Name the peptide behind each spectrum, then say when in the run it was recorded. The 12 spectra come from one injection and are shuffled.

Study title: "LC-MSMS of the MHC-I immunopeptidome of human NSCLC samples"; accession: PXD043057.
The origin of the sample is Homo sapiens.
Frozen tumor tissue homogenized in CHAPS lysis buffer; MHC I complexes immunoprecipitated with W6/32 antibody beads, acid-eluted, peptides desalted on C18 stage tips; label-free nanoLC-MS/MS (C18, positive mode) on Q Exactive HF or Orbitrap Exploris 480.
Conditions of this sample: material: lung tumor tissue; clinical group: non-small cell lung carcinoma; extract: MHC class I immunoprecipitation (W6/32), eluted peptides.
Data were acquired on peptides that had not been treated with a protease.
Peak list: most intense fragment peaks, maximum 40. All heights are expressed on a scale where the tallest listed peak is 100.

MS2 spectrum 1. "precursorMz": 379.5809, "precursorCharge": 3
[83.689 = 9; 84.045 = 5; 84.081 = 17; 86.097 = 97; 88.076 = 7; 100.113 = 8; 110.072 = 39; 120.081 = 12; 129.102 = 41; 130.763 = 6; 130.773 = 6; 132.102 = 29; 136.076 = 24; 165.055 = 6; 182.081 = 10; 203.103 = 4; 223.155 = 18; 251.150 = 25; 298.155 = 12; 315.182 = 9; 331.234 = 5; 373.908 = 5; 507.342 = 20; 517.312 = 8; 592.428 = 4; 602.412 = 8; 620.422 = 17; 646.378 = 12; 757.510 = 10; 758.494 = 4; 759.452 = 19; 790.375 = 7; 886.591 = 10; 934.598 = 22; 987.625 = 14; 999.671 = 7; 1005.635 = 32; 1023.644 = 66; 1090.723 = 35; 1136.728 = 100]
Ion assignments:
- y1 +L, 132.102
- y3 +KA, 331.234
- y4 +W, 517.312
- y6 +KL, 758.494
- y7 +K, 886.591
- y8 +L, 999.671
- b2 +HL, 251.150
- b4 +KK, 507.342
- b5 +L, 620.422
- b7 +WK, 934.598
- b8 +A, 1005.635
- b5-H2O, 602.412
- b8-H2O, 987.625
- a2, 223.155
- a5, 592.428
- precursor-NH3³⁺, 373.908
- precursor, 1136.728
- internal-WK, 315.182
- imm. K-NH3, 84.081
- imm. L/I, 86.097
- imm. H, 110.072
Proposed peptide: HLKKLWKAL
Assignment confidence: 99%
RT: 49.3 min

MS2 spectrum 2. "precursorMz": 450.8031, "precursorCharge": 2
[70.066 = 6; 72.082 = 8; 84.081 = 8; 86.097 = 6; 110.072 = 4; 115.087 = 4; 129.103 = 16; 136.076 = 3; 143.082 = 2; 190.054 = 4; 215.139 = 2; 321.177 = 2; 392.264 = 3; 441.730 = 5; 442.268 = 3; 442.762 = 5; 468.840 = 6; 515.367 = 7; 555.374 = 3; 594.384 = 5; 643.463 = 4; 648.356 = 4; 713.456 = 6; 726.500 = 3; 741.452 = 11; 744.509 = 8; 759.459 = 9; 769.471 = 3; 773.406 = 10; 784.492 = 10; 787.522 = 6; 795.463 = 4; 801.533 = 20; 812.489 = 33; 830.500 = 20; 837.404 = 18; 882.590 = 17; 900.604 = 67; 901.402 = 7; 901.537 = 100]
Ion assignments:
- y4, 515.367
- y5 +K, 643.463
- y6 +T, 744.509
- y7 +G, 801.533
- y6-H2O, 726.500
- y7-NH3, 784.492
- y7-H2O²⁺, 392.264
- a2, 129.103
- precursor, 900.604
- imm. V, 72.082
- imm. K-NH3, 84.081
- imm. L/I, 86.097
Proposed peptide: VGTKKRVL
Assignment confidence: 99%
RT: 21.4 min

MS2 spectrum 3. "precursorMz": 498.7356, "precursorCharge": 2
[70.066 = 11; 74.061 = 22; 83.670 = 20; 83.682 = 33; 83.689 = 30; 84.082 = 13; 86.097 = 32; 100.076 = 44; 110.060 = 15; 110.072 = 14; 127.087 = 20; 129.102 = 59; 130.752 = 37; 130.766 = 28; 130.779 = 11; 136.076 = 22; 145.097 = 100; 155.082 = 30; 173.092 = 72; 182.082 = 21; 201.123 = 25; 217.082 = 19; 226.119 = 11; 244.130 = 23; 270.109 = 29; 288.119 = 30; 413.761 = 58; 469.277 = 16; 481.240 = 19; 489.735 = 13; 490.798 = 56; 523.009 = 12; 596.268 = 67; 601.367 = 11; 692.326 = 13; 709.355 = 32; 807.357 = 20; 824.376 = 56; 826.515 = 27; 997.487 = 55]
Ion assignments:
- y1 +Y, 182.082
- y4 +KNG, 481.240
- y5 +D, 596.268
- y6 +I, 709.355
- y7 +D, 824.376
- b2 +AT, 173.092
- b3 +D, 288.119
- y6-NH3, 692.326
- y7-NH3, 807.357
- b2-H2O, 155.082
- b3-H2O, 270.109
- a2, 145.097
- precursor-H2O²⁺, 489.735
- internal-TD, 217.082
- internal-DK, 244.130
- imm. T, 74.061
- imm. K-NH3, 84.082
- imm. L/I, 86.097
- imm. Y, 136.076
Proposed peptide: ATDIDKNGY
Assignment confidence: 99%
RT: 30.9 min

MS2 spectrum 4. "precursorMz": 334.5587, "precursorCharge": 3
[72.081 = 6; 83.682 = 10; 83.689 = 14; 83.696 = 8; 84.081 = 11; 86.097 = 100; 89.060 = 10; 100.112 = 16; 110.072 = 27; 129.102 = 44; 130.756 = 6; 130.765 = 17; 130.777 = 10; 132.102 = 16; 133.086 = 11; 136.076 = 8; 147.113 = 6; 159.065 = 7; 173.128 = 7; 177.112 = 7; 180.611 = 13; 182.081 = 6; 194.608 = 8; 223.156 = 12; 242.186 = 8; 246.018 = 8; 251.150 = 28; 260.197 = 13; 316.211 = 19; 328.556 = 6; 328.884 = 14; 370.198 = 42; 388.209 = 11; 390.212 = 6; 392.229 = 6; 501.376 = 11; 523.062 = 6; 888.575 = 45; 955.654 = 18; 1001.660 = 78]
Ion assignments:
- y1 +L, 132.102
- y2 +K, 260.197
- y4 +KI, 501.376
- b2 +HL, 251.150
- b3 +H, 388.209
- b3²⁺, 194.608
- y2-H2O, 242.186
- b3-H2O, 370.198
- a2, 223.156
- precursor-H2O³⁺, 328.556
- precursor-NH3³⁺, 328.884
- precursor, 1001.660
- imm. K-NH3, 84.081
- imm. L/I, 86.097
- imm. H, 110.072
Proposed peptide: HLHIKIKL
Assignment confidence: 99%
RT: 53.3 min

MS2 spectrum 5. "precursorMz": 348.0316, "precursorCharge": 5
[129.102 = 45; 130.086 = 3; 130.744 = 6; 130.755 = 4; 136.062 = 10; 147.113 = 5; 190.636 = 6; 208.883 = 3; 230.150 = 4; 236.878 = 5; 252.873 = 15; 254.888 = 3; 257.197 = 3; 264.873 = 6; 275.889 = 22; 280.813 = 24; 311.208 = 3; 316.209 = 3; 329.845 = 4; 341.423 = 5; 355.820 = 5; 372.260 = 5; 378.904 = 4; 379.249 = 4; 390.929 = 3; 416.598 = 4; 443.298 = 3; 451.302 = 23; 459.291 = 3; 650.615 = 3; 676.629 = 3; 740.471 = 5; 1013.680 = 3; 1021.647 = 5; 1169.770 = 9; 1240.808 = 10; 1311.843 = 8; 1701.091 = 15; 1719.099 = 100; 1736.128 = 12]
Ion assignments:
- y1 +K, 147.113
- y3 +PK, 372.260
- y4 +S, 459.291
- y4²⁺, 230.150
- y7²⁺ +VAK, 379.249
- y8²⁺ +K, 443.298
- y9 +K, 1013.680
- y11 +GV, 1169.770
- y12 +A, 1240.808
- y13 +A, 1311.843
- y15²⁺ +PA, 740.471
- b2 +KK, 257.197
- b2²⁺, 129.102
- y1-NH3, 130.086
- precursor, 1736.128
Proposed peptide: KKPAAAGVKKVAKSPKK
Assignment confidence: 99%
RT: 12.5 min

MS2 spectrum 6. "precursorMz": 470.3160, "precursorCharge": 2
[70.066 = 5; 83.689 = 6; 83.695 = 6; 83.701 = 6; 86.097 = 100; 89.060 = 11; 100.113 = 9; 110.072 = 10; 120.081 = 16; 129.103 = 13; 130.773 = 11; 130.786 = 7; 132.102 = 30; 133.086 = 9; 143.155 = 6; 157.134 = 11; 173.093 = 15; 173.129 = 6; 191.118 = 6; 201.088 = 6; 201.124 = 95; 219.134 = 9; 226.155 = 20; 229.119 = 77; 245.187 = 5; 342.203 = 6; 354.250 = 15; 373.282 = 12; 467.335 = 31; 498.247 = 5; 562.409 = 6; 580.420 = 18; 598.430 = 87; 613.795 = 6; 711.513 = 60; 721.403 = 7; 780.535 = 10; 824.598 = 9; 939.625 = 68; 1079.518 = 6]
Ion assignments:
- y1 +L, 132.102
- y2 +I, 245.187
- y3 +K, 373.282
- y5 +PK, 598.430
- y6 +L, 711.513
- y7 +I, 824.598
- b2 +DI, 229.119
- b3 +L, 342.203
- a2, 201.124
- precursor, 939.625
- internal-PK, 226.155
- internal-PKK, 354.250
- internal-LPKK, 467.335
- imm. P, 70.066
- imm. L/I, 86.097
Proposed peptide: DILPKKIL
Assignment confidence: 99%
RT: 63.1 min

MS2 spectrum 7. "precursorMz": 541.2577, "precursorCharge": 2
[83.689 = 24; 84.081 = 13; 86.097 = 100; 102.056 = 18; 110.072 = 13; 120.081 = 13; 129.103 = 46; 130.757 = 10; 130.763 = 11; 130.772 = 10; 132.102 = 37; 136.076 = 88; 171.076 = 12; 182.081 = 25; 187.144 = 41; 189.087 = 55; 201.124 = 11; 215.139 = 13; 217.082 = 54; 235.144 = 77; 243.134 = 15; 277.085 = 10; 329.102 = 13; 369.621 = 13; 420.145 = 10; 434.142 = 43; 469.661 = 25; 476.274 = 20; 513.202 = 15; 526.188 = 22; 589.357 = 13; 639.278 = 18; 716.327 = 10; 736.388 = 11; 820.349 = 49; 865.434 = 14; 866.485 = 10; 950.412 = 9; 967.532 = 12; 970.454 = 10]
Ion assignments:
- y1 +L, 132.102
- y4 +KSE, 476.274
- y5 +I, 589.357
- y6 +M[Oxidation], 736.388
- y7 +E, 865.434
- b2 +SE, 217.082
- b8, 950.412
- y2-H2O, 243.134
- b6-H2O, 716.327
- a2, 189.087
- imm. K-NH3, 84.081
- imm. L/I, 86.097
- imm. E, 102.056
Proposed peptide: SEEM[Oxidation]IKSEL
Assignment confidence: 99%
RT: 44.3 min

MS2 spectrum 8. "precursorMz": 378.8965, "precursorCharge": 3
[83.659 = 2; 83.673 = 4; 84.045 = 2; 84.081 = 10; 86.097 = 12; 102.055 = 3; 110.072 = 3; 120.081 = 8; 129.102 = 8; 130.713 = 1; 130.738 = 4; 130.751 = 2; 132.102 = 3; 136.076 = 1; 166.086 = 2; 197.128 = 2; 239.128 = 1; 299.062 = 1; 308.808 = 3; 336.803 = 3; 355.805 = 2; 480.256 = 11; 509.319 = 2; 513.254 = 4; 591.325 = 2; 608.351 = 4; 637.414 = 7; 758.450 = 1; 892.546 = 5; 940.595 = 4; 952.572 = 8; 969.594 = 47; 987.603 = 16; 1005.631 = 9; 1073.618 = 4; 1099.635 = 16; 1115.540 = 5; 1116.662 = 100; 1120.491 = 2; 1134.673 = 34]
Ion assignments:
- y1 +F, 166.086
- y4 +ARS, 480.256
- y5 +K, 608.351
- y7 +RK, 892.546
- y8 +I, 1005.631
- b8, 969.594
- y5-NH3, 591.325
- b4-H2O, 509.319
- b5-H2O, 637.414
- b8-NH3, 952.572
- a1, 102.055
- precursor, 1134.673
- imm. E-H2O, 84.045
- imm. K-NH3, 84.081
- imm. L/I, 86.097
- imm. F, 120.081
Proposed peptide: EIRKKARSF
Assignment confidence: 99%
RT: 18.4 min

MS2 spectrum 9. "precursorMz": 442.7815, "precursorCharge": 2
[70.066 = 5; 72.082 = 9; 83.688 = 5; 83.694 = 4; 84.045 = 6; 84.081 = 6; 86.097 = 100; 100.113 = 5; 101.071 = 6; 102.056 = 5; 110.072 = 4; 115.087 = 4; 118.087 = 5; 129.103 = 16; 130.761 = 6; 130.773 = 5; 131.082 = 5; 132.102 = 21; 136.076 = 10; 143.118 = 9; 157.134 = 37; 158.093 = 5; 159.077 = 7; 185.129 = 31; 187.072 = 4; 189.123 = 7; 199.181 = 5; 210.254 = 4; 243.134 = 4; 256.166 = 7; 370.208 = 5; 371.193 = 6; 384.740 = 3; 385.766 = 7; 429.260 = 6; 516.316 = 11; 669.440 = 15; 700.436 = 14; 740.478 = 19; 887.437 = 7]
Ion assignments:
- y1 +L, 132.102
- y4 +KQQ, 516.316
- y6 +AL, 700.436
- b2 +LA, 185.129
- b3 +A, 256.166
- y2-NH3, 243.134
- y3-H2O, 370.208
- y3-NH3, 371.193
- a2, 157.134
- imm. Q-NH3, 84.045
- imm. K-NH3, 84.081
- imm. L/I, 86.097
- imm. Q, 101.071
Proposed peptide: LAALKQQL
Assignment confidence: 95%
RT: 50.0 min

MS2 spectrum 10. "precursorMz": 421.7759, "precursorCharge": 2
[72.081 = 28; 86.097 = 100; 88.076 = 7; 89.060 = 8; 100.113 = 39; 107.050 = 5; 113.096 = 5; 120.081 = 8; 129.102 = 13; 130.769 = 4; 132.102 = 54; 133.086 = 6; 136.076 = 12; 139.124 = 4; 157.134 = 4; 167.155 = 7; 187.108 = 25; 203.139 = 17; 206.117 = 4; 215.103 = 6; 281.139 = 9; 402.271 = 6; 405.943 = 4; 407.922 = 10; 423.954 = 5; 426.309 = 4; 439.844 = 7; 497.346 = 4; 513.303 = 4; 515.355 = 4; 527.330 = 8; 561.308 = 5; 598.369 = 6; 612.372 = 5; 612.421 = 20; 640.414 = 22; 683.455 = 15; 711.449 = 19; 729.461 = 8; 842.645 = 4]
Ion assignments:
- y1 +L, 132.102
- y2 +A, 203.139
- y7, 729.461
- b5, 527.330
- b6 +L, 640.414
- b7 +A, 711.449
- a6, 612.421
- a7, 683.455
- imm. V, 72.081
- imm. L/I, 86.097
Proposed peptide: ITRVGLAL
Assignment confidence: 90%
Runners-up: LTGRVLAL (prob. 5%)
The evidence is split between these peptides.
RT: 64.9 min

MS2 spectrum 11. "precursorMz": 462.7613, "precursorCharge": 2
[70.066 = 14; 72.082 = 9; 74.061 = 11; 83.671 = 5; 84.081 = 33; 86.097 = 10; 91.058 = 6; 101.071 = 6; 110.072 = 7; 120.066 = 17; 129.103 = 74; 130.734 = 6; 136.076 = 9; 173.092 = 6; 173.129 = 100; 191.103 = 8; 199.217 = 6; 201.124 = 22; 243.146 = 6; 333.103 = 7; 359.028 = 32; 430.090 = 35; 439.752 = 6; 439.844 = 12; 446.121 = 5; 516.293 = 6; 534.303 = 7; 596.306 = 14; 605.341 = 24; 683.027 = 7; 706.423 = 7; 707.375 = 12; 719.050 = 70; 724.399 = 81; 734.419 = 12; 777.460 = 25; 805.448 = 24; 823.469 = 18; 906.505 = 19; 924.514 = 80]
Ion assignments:
- y1 +T, 120.066
- y2 +A, 191.103
- y5 +NKY, 596.306
- y6 +K, 724.399
- y7 +V, 823.469
- b2 +TV, 201.124
- b6, 734.419
- y2-H2O, 173.092
- y6-NH3, 707.375
- a1, 74.061
- a2, 173.129
- a6, 706.423
- precursor, 924.514
- internal-KNKY, 534.303
- imm. V, 72.082
- imm. K-NH3, 84.081
- imm. Y, 136.076
Proposed peptide: TVKNKYAT
Assignment confidence: 99%
RT: 17.5 min

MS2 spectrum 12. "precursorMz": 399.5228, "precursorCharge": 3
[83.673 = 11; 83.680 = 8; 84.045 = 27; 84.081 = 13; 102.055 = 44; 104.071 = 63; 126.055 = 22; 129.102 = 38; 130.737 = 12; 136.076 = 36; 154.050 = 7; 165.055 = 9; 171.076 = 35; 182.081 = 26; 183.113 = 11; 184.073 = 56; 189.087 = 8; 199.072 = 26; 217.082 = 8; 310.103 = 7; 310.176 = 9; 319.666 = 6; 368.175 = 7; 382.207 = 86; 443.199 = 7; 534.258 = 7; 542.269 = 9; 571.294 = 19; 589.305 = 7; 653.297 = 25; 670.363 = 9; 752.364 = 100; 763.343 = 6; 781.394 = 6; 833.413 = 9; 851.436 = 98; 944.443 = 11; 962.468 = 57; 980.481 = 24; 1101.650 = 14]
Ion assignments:
- y1 +Y, 182.081
- y2 +K, 310.176
- y5²⁺ +RGD, 319.666
- y6 +N, 752.364
- y7 +V, 851.436
- y8 +E, 980.481
- y9²⁺ +S, 534.258
- b2 +ES, 217.082
- y6-NH3²⁺, 368.175
- y8-H2O, 962.468
- b2-H2O, 199.072
- a1, 102.055
- a2, 189.087
- internal-NRGD, 443.199
- imm. E-H2O, 84.045
- imm. K-NH3, 84.081
- imm. Y, 136.076
Proposed peptide: ESEVNRGDKY
Assignment confidence: 99%
RT: 22.2 min